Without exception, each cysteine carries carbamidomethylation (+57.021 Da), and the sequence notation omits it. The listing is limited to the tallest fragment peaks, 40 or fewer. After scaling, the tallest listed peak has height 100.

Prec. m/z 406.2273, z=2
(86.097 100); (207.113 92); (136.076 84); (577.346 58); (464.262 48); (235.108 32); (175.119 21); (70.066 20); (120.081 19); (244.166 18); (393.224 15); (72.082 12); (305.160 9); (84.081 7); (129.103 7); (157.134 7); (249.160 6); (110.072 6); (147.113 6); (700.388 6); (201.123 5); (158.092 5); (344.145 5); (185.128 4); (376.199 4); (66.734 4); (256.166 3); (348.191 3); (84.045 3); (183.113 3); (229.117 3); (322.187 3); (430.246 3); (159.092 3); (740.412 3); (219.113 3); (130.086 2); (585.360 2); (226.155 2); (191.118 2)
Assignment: AYLAAFR
Match probability: 99%
Chemical formula: C39H58N10O9 | Error: +1.5 ppm | Intensity explained: 81% | Bond coverage: 6 of 6 | Protein: Glycosyl transferase, group 2 family protein (MXAN_4719, Q1D392) | Location: 72-78 | Order not fixed by the main ion series: none
Fragment matches: 86.097 [imm(L/I)], 120.081 [imm(F)], 136.076 [imm(Y)], 157.134 [int LA-CO], 158.092 [y1-NH3], 175.119 [y1], 185.128 [int LA], 191.118 [int AF-CO], 207.113 [a2], 219.113 [int AF], 235.108 [b2], 256.166 [int LAA], 305.160 [y2-NH3], 322.187 [y2], 348.191 [b3], 376.199 [y3-NH3], 393.224 [y3], 464.262 [y4], 577.346 [y5], 740.412 [y6]

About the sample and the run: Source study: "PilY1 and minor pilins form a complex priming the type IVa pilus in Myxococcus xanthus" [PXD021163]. The sample originates from Myxococcus xanthus DK 1622. Recorded for this sample: strain: DK1622 derivative. Peptides were produced with trypsin as the protease. The experiment used Q Exactive as its mass spectrometer.